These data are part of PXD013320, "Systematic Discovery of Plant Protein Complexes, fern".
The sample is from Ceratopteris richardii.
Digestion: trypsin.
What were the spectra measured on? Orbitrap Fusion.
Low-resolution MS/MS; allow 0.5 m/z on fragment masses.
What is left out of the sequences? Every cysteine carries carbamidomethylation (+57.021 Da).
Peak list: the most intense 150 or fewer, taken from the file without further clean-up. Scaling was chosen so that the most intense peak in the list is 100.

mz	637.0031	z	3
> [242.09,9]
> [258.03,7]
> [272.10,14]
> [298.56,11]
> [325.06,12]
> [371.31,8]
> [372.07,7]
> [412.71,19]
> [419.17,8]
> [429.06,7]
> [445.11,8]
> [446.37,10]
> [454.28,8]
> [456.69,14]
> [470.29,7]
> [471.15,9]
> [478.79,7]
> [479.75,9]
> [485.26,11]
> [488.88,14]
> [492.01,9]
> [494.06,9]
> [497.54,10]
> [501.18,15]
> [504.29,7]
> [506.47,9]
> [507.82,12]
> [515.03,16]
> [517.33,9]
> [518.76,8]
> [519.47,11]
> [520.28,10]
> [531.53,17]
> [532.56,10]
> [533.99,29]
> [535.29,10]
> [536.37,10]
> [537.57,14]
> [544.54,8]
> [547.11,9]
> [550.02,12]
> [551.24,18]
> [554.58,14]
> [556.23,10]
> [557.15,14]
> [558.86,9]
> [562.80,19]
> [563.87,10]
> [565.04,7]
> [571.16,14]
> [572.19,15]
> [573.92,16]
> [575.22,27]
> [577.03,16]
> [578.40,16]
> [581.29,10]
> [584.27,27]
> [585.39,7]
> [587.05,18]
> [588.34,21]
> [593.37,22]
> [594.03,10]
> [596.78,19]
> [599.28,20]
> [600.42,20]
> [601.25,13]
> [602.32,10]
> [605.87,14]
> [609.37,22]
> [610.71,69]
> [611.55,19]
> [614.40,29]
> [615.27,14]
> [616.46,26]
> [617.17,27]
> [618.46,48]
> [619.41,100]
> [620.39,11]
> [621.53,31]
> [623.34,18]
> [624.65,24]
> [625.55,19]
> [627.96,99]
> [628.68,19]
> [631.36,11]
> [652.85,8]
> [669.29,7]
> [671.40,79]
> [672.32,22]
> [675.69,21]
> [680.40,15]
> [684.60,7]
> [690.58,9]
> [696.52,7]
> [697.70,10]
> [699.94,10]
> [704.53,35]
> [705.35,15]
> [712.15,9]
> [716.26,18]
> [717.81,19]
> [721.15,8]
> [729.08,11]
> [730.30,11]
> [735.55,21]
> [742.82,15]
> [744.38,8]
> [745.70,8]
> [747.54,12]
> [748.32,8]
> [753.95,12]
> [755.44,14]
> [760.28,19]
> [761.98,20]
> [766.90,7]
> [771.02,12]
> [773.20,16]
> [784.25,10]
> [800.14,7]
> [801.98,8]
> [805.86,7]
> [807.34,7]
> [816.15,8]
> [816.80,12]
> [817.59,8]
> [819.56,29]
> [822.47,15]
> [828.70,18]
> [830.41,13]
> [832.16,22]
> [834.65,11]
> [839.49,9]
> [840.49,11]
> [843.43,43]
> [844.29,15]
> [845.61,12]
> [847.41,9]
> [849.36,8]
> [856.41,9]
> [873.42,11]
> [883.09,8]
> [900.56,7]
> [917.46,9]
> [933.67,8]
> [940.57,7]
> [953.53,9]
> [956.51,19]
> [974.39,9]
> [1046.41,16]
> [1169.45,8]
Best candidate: SQHYPNILITAGLNDPR 99%
Formula: C84H133N25O26 | Mass error: +1.1 ppm | Matched intensity: 16% | Bond coverage: 9 of 16 | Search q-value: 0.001 | From protein: Prolyl endopeptidase (KP509_28G031500, A0A8T2RCL4) | Residues: 714-730 | Measured neutral mass: 1907.987 Da
Assignments: 272.10 y2, 501.18 y4, 614.40 y5, 671.40 y6, 843.43 y8, 956.51 y9, 478.79 y9++, 535.29 y10++, 697.70 y13++, 840.49 b7, 953.53 b8, 533.99 b9++, 761.98 b14++, 819.56 b15++, 615.27 y5 13C, 672.32 y6 13C, 844.29 y8 13C